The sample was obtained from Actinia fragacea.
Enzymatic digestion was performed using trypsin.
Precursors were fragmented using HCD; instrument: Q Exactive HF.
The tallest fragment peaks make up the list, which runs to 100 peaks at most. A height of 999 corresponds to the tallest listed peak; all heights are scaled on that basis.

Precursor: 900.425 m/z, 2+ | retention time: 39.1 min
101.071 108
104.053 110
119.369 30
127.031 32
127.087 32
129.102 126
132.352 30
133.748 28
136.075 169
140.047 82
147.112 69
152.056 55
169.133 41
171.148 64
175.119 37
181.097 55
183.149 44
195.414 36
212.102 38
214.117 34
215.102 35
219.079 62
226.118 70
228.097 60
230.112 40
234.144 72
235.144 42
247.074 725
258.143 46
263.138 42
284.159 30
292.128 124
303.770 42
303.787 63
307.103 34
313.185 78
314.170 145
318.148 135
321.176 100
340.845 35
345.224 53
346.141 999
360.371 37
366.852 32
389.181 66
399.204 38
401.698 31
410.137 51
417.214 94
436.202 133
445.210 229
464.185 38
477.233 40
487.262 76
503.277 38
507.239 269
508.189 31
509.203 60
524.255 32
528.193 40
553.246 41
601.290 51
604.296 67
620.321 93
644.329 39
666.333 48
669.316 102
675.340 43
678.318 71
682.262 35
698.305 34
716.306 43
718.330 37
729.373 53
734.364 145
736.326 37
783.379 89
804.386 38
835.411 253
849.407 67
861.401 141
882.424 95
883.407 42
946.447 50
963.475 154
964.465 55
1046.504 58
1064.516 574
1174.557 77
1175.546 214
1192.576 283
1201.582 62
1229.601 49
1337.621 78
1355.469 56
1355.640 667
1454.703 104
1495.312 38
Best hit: MDVVYQTQTNIADSSK (confident)
Molecular formula: C75H122N20O29S
Calculated monoisotopic mass: 1798.8407 Da
Intensity explained: 70%
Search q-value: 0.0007
Protein: Flotillin-2a-like (LOC116288931, A0A6P8H8U5)
Position in protein: 202-217
Neutral mass: 1798.835 Da
Residues whose order the peaks leave open: M1-D2
Explained peaks: 101.071 = Imm-Q, 104.053 = Imm-M, 129.102 = y1-H2O, 136.075 = Imm-Y, 147.112 = y1, 212.102 = int(QT-H2O), 215.102 = int(DV), 219.079 = a2, 230.112 = int(QT), 234.144 = y2, 235.144 = int(VY-CO), 247.074 = b2, 263.138 = int(VY), 292.128 = int(YQ), 314.170 = int(DVV), 318.148 = a3, 321.176 = y3, 346.141 = b3, 417.214 = a4, 436.202 = y4, 445.210 = b4, 477.233 = int(DVVY), 507.239 = y5, 620.321 = y6, 669.316 = y12-H2O^2+, 678.318 = y12^2+, 734.364 = y7, 736.326 = b6, 835.411 = y8, 946.447 = y9-NH3, 963.475 = y9, 1046.504 = y10-H2O, 1064.516 = y10, 1174.557 = y11-H2O, 1175.546 = y11-NH3, 1192.576 = y11, 1337.621 = y12-H2O, 1355.640 = y12, 1454.703 = y13